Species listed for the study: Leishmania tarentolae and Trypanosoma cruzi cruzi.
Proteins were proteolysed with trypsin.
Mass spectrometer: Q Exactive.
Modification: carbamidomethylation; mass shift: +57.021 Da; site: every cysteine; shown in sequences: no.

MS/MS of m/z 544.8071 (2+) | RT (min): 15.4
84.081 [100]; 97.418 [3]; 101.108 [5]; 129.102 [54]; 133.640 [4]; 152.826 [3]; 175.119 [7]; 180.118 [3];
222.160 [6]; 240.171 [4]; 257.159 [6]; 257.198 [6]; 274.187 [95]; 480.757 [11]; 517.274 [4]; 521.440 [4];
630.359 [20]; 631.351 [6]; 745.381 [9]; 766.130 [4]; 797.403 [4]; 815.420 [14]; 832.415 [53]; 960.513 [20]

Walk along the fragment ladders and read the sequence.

From precursor m/z 544.8071 and charge 2+, the neutral mass comes to 1087.600 Da.

The y-ion series, read from the C-terminus, with a start of 19.018 (water plus a proton):
y1 175.119: +156.101 = R
y2 274.187: +99.068 = V
y4 517.274: +243.087 = a gap that fits D + Q, or E + N, or G + W (order open)
y5 630.359: +113.085 = L/I
y6 745.381: +115.022 = D
y7 832.415: +87.034 = S
y8 960.513: +128.098 = K
From: last y ion; to: whole peptide (MH+); difference: 128.09 = K

The b series goes from the N-terminus, and its starting value is a proton (1.007):
b2 257.198: +256.191 = perhaps K + K
b 815.420: +558.222 = residues not identified by this step
The last b ion falls 255.18 short of MH+ minus water, which corresponds to a gap that fits R + V (order open)

Putting the steps together: KKSDL[gap 243.087]VR. This is not a full sequence. I and L are not distinguished.

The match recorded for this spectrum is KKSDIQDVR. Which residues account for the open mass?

Gap 243.087 -> QD (243.086)
Its calculated mass is 1087.599 Da, and the precursor gives 1087.600.

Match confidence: 0.99
Peak identities:
84.081 → immonium K-NH3
101.108 → a(1)
175.119 → y(1)
240.171 → b(2)-NH3
257.159 → y(2)-NH3
257.198 → b(2)
274.187 → y(2)
480.757 → y(8)++
517.274 → y(4)
630.359 → y(5)
745.381 → y(6)
797.403 → b(7)-H2O
815.420 → b(7)
832.415 → y(7)
960.513 → y(8)